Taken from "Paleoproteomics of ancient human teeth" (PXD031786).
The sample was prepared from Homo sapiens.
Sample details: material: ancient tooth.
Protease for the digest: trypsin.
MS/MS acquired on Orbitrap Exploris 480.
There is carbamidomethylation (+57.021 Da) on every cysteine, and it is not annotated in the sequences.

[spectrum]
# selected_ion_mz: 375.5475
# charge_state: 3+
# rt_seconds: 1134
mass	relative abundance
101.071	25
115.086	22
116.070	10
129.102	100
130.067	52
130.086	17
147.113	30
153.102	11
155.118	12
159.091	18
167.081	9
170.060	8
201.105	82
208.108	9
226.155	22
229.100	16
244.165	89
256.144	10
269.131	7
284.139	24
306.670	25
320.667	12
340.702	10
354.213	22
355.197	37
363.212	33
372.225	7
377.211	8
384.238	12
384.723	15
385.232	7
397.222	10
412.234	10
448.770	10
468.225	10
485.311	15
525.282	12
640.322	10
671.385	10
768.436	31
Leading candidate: [Delta:H(2)C(2)]-AMKPWIQPK
Certainty: likely
Identified fragments: 101.071 imm(Q); 129.102 y1-H2O; 130.086 y1-NH3; 147.113 y1; 159.091 imm(W); 201.105 a2; 226.155 y2-H2O; 229.100 b2; 244.165 y2; 256.144 int. PW-CO; 284.139 int. PW; 320.667 b5²⁺; 354.213 y3-H2O; 355.197 y3-NH3; 372.225 y3; 377.211 b6²⁺; 384.723 y6²⁺; 397.222 int. PWI; 412.234 int. KPW; 448.770 y7²⁺; 485.311 y4; 525.282 int. PWIQ; 640.322 b5; 671.385 y5; 768.436 y6